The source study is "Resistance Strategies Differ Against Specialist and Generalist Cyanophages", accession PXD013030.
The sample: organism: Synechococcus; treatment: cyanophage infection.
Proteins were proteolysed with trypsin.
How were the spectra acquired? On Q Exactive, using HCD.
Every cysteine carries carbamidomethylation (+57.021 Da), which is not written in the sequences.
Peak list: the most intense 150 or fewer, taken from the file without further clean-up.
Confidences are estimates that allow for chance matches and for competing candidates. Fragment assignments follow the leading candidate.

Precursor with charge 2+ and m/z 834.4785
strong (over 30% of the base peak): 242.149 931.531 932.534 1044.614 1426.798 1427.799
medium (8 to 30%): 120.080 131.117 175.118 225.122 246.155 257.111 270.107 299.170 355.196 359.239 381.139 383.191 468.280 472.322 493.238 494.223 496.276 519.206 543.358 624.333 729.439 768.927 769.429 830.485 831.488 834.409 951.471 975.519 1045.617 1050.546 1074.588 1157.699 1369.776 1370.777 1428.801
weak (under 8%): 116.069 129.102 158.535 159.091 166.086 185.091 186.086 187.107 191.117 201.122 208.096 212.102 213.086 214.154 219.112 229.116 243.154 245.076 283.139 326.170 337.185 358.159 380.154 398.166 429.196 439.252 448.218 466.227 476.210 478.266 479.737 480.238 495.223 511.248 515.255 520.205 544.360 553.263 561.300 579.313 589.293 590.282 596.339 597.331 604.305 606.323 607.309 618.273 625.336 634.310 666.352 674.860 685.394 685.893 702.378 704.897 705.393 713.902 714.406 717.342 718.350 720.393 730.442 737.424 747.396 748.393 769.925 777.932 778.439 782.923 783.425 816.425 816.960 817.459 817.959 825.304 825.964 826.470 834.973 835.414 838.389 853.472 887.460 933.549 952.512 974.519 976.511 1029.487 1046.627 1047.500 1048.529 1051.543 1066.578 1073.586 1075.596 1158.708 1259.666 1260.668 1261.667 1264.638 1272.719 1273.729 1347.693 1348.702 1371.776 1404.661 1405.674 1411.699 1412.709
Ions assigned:
175.12  y1
246.16  y2
359.24  y3
472.32  y4
543.36  y5
729.44  y6
830.49  y7
931.53  y8
1044.61  y9
1157.70  y10
1272.72  y11
1369.78  y12
685.39  y12^2
1426.80  y13
713.90  y13^2
777.93  y14^2
242.15  b2
299.17  b3
511.25  b5
624.33  b6
704.90  y13-H2O^2
768.93  y14-H2O^2
225.12  b2-NH3
493.24  b5-H2O
494.22  b5-NH3
606.32  b6-H2O
607.31  b6-NH3
720.39  b7-NH3
214.15  a2
596.34  a6
825.96  precursor-NH3^2
185.09  int PD-CO
186.09  int QG
201.12  int DL-CO
213.09  int PD
229.12  int DL
270.11  int GPD
283.14  int QGP
326.17  int PDL
383.19  int GPDL
398.17  int QGPD
439.25  int PDLI
159.09  immonium W
243.15  b2 isotope
495.22  b5-NH3 isotope
544.36  y5 isotope
625.34  b6 isotope
685.89  y12^2 isotope
705.39  y13-H2O^2 isotope
714.41  y13^2 isotope
730.44  y6 isotope
769.43  y14-H2O^2 isotope
769.93  y14-H2O^2 2nd isotope
778.44  y14^2 isotope
826.47  precursor-NH3^2 isotope
831.49  y7 isotope
932.53  y8 isotope
1045.62  y9 isotope
1046.63  y9 2nd isotope
1158.71  y10 isotope
1273.73  y11 isotope
1370.78  y12 isotope
1371.78  y12 2nd isotope
1427.80  y13 isotope
1428.80  y13 2nd isotope
Proposed peptide: LQGPDLITTWALLAR [confident]
Chemical formula: C77H126N20O21
Mass error: +1.1 ppm
Bond coverage: 14 of 14
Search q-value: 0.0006
Precursor neutral mass: 1666.942 Da
Order not fixed by the main ion series: none